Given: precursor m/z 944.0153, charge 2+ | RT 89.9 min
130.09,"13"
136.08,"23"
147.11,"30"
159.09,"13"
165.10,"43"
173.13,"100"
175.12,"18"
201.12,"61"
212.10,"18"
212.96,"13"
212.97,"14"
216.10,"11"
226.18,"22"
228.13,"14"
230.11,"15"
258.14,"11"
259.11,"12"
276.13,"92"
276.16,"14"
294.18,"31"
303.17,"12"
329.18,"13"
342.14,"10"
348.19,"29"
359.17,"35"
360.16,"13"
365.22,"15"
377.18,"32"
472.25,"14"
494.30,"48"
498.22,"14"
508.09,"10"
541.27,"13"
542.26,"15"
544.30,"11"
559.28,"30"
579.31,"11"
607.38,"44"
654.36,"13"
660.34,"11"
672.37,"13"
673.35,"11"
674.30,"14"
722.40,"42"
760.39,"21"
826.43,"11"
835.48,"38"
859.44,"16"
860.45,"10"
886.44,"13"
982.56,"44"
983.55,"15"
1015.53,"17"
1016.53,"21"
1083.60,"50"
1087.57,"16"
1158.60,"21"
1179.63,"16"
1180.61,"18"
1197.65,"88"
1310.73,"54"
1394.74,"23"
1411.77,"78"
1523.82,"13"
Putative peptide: SIFQTLNTFLDLSLFK - confident
Elemental formula: C90H139N19O25
Monoisotopic mass: 1886.0190 Da
Precursor mass error: -1.5 ppm
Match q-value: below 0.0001
Source protein: Monocarboxylate transporter 1 (SLC16A1, Q3MHW6)
Position in protein: 244-259
Species: Bos taurus
Observed mass: 1886.016 Da
Order not fixed by the main ion series: S1-I2, S13-L14
Fragment matches:
  130.09 y1-NH3
  147.11 y1
  173.13 a2
  201.12 b2
  212.10 QT-H2O internal
  216.10 NT internal
  228.13 LN internal
  230.11 QT internal
  276.13 FQ internal
  294.18 y2
  329.18 TLN internal
  348.19 b3
  359.17 FQT-H2O internal
  377.18 FQT internal
  494.30 y4
  559.28 b5-H2O
  607.38 y5
  672.37 b6-H2O
  673.35 b6-NH3
  722.40 y6
  835.48 y7
  982.56 y8
  1083.60 y9
  1179.63 y10-H2O
  1180.61 y10-NH3
  1197.65 y10
  1310.73 y11
  1394.74 y12-NH3
  1411.77 y12

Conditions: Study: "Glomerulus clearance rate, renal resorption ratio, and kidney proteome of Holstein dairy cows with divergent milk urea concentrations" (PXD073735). Sample species: Bos taurus. Experimental condition: strain: German Holstein; material: kidney cortex and medulla; medium: total mixed ration, 15% crude protein. Proteins were digested with trypsin. These spectra were measured on Q Exactive HF.